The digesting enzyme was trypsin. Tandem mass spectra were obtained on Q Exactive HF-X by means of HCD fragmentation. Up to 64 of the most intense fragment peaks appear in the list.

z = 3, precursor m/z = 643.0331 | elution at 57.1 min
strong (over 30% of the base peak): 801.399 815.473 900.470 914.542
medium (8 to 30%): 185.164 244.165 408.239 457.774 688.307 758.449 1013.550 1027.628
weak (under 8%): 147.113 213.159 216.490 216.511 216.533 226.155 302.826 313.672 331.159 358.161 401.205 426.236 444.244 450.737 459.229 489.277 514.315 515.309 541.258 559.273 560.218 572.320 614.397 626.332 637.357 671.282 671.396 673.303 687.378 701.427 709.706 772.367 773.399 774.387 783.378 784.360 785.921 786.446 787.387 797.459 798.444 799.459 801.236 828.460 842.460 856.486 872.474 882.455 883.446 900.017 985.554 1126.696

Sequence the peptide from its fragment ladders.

With a charge of 3+, the precursor at m/z 643.0331 amounts to 1926.077 Da as a neutral molecule.

Starting from water plus a proton (19.018), the y series reads from the C-terminus:
y1 147.113: +128.095 = K
y2 244.165: +97.052 = P
y? 614.397: +370.232 = a gap that this step does not resolve
y? 701.427: +87.030 = S
y? 758.449: +57.022 = G
y? 815.473: +57.024 = G
y? 914.542: +99.069 = V
y? 1027.628: +113.086 = L/I
y? 1126.696: +99.068 = V
The last y ion falls 800.39 short of MH+, which corresponds to a gap that this step does not resolve

b ions: N-terminus first, starting mass one proton (1.007):
b? 331.159: +330.152 = a gap that this step does not resolve
b? 444.244: +113.085 = L/I
b? 559.273: +115.029 = D
b? 688.307: +129.034 = E
b? 801.399: +113.092 = L/I
b? 900.470: +99.071 = V
b? 1013.550: +113.080 = L/I

The steps fix [330.152 Da]LDELVLVGGS[370.232 Da]PK, where a mass stands for residues that they leave open. L stands for leucine or isoleucine, which have the same mass.

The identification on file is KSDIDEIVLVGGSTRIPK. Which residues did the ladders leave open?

330.152 Da is KSD, whose residues add up to 330.154.
370.232 Da is TRI, whose residues add up to 370.233.
Its calculated mass is 1926.079 Da, and the precursor gives 1926.077.

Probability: 99%
Ions assigned: 147.113 -> y1; 244.165 -> y2; 614.397 -> y5; 701.427 -> y6; 758.449 -> y7; 815.473 -> y8; 408.239 -> y8^2; 914.542 -> y9; 457.774 -> y9^2; 1027.628 -> y10; 514.315 -> y10^2; 1126.696 -> y11; 856.486 -> y16^2; 331.159 -> b3; 444.244 -> b4; 559.273 -> b5; 688.307 -> b6; 801.399 -> b7; 401.205 -> b7^2; 900.470 -> b8; 450.737 -> b8^2; 1013.550 -> b9; 785.921 -> b15^2; 842.460 -> b16^2; 226.155 -> y2-H2O; 797.459 -> y8-H2O; 798.444 -> y8-NH3; 426.236 -> b4-H2O; 541.258 -> b5-H2O; 671.282 -> b6-NH3; 783.378 -> b7-H2O; 784.360 -> b7-NH3; 882.455 -> b8-H2O; 883.446 -> b8-NH3; 773.399 -> a7; 872.474 -> a8; 985.554 -> a9; 637.357 -> parent-NH3^3; 185.164 -> int(IV-CO); 213.159 -> int(IV); 358.161 -> int(IDE)